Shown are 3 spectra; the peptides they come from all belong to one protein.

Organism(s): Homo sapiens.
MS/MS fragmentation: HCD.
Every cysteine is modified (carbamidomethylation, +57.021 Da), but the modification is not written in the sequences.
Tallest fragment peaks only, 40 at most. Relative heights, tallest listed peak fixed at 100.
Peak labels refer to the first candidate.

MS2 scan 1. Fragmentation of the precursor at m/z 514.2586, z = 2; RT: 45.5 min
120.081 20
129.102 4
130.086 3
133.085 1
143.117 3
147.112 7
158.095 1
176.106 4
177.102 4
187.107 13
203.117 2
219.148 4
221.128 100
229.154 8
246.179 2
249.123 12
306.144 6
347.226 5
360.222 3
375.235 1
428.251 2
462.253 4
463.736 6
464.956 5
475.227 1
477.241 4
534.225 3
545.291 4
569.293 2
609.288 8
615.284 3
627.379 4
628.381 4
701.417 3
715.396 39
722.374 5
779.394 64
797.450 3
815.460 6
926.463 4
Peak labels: imm. F (120.081), y1-H2O+ (129.102), y1-NH3+ (130.086), y1+ (147.112), a2+ (221.128), y2-NH3+ (229.154), y2+ (246.179), b2+ (249.123), b3+ (306.144), y3+ (347.226), y4+ (462.253), y8++ (463.736), y5-CH4SO+ (545.291), y5+ (609.288), y7-CH4SO+ (715.396), y6+ (722.374), y7+ (779.394), y8+ (926.463)
Plausible peptides:
* TFGLM[+15.9949]DTVK 99%

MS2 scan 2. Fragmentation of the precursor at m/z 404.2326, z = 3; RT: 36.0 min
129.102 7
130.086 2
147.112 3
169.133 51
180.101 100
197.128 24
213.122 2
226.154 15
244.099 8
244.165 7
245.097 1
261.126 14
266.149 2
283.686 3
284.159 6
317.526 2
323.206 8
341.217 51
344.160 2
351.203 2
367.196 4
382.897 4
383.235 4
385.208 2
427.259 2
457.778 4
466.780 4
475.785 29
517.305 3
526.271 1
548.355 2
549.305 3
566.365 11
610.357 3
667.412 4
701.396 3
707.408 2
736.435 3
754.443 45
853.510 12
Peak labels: y1-H2O+ (129.102), y1-NH3+ (130.086), y1+ (147.112), b2-CH4SO+ (197.128), y2-H2O+ (226.154), y2+ (244.165), b2+ (261.126), int PVS-H2O (266.149), y5++ (283.686), int PVS (284.159), y9+++ (317.526), y3-H2O+ (323.206), y3+ (341.217), int M[+15.9949]PV (344.160), parent-CH4SO+++ (382.897), parent-CH4SO+++ isotope (383.235), int PVST (385.208), y8++ (427.259), y9-H2O++ (466.780), y9++ (475.785), y10-CH4SO++ (517.305), b5-H2O+ (526.271), y10++ (549.305), y5+ (566.365), int PVSTPK (610.357), y6+ (667.412), y7-H2O+ (736.435), y7+ (754.443), y8+ (853.510)
Plausible peptides:
* LM[+15.9949]PVSTPKPPK 99%

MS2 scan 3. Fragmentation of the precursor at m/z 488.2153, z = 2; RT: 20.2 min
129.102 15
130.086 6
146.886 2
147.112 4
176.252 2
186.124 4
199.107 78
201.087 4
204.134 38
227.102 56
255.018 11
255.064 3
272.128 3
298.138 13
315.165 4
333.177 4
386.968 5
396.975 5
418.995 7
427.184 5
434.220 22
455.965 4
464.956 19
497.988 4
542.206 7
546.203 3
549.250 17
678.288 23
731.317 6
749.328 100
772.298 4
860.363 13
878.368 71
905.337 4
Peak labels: y1-H2O+ (129.102), y1-NH3+ (130.086), y1+ (147.112), y2-H2O+ (186.124), a2+ (199.107), int EA (201.087), y2+ (204.134), b2+ (227.102), b3+ (298.138), y3-H2O+ (315.165), y3+ (333.177), b4+ (427.184), y4+ (434.220), b5+ (542.206), y5+ (549.250), y6+ (678.288), y7-H2O+ (731.317), y7+ (749.328), b7+ (772.298), y8-H2O+ (860.363), y8+ (878.368)
Plausible peptides:
* PEAEDTEGK 99%

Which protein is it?
Glucocorticoid modulatory element-binding protein 1 (GMEB1, Q9Y692).

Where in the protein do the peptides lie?
TFGLMDTVK (310-318), LMPVSTPKPPK (368-378), PEAEDTEGK (530-538).

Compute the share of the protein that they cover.
The peptides include 29 of the 573 residues of the protein (5%).